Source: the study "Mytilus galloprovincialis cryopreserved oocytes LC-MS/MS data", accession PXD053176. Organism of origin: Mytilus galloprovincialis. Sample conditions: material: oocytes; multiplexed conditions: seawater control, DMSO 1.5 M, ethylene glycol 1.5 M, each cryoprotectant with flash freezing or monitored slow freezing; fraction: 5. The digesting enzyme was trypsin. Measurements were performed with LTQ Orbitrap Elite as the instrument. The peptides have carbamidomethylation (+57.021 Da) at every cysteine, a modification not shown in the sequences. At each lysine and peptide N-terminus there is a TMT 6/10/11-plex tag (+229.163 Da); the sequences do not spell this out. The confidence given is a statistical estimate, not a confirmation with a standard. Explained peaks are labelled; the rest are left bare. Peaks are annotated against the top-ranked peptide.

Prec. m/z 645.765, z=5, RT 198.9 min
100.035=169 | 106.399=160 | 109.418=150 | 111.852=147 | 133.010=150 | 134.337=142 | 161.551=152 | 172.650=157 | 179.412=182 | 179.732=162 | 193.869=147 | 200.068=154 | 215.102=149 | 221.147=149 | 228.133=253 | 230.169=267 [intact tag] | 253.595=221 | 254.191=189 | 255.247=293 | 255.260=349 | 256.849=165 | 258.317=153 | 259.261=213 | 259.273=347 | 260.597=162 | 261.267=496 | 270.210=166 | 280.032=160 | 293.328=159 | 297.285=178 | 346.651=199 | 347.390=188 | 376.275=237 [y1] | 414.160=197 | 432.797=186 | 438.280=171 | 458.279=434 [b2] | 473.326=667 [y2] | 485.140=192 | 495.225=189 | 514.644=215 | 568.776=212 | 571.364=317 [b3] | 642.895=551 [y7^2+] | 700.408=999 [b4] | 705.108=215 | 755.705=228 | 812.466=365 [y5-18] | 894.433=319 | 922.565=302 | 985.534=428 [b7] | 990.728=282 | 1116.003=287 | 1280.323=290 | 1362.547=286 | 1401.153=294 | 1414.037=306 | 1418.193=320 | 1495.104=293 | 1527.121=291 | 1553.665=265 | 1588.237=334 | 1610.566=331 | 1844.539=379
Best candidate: DLLEVADVLNMAVDNVPKEEVPK, probability 90%
Mods: only the fixed ones; Formula: C135[13C]12H245N30[15N]3O44S; Calculated monoisotopic mass: 3223.7983 Da; Cleavages seen: 7 of 22; Precursor neutral mass: 3223.789 Da